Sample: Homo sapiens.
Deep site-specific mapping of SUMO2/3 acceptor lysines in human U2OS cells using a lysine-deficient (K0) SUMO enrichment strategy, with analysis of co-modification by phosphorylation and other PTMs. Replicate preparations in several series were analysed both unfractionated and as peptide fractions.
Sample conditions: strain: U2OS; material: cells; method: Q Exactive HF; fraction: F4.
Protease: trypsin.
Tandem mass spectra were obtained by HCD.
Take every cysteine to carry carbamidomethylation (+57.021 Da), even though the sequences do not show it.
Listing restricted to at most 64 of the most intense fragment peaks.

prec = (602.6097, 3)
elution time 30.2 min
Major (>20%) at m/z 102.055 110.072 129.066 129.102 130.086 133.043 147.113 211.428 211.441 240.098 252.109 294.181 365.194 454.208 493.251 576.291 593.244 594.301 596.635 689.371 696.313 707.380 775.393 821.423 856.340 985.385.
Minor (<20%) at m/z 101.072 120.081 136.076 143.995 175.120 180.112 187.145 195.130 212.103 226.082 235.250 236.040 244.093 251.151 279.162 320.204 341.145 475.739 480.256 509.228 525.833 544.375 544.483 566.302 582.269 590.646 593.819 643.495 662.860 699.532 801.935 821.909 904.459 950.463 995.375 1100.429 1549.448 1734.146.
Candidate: NHLGATLNECNQCFK
P(correct): 0.99
Molecular formula: C74H116N24O25S2
Explained intensity: 61%
Bonds covered: 12 of 14
Source protein: Zinc finger protein 557 (ZNF557, Q8N988)
Location: 138-152
Measured neutral mass: 1804.807 Da
Stretches of unproven order: N1-H2, G4-A5
Fragment assignments:
  594.301 b6
  110.072 immonium H
  576.291 b6-H2O
  696.313 y5
  856.340 y6
  147.113 y1
  454.208 y3
  493.251 b5
  707.380 b7
  252.109 b2
  294.181 y2
  985.385 y7
  365.194 b3
  689.371 b7-H2O
  821.423 b8
  130.086 y1-NH3
  102.055 immonium E
  129.102 y1-H2O
  129.066 internal GA
  133.043 immonium C(cam)
  244.093 internal NE
  101.072 immonium Q
  950.463 b9
  226.082 internal NE-H2O
  582.269 y4
  475.739 b9^2
  566.302 a6
  120.081 immonium F
  251.151 internal HL